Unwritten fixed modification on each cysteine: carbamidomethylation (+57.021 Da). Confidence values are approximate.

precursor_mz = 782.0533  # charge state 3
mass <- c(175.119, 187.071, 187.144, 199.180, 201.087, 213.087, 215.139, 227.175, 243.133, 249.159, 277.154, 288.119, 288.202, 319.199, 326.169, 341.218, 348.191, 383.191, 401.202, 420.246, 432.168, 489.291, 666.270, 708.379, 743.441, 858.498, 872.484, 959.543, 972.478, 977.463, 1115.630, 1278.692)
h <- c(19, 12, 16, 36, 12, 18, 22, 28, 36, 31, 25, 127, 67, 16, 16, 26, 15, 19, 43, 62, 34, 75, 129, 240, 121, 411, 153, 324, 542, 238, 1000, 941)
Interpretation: TGELYAYMHYGVTPDLLTTAK
Probability correct: 90%
Next best: -
PTMs: none; Formula: C107H162N24O33S; Explained intensity: 85%; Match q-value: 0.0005; Order taken from the database: T1-E3, Y5-M8, G11-V12, P14-L17, T19-K21
Assignments: {"187.071": "internal GE", "187.144": "internal LT-CO", "199.180": "internal LL-CO", "213.087": "internal PD", "215.139": "internal LT", "227.175": "internal LL", "243.133": "internal EL", "249.159": "internal LY-CO", "277.154": "internal LY", "288.119": "b3", "319.199": "y3", "326.169": "internal PDL", "348.191": "internal LYA", "383.191": "b4-H2O", "401.202": "b4", "420.246": "y4", "432.168": "internal YMH", "708.379": "y13++", "743.441": "y7-H2O", "858.498": "y8", "959.543": "y9", "972.478": "y17++", "1115.630": "y11", "1278.692": "y12"}

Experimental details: The proteins had been digested by trypsin. Recorded on Q Exactive.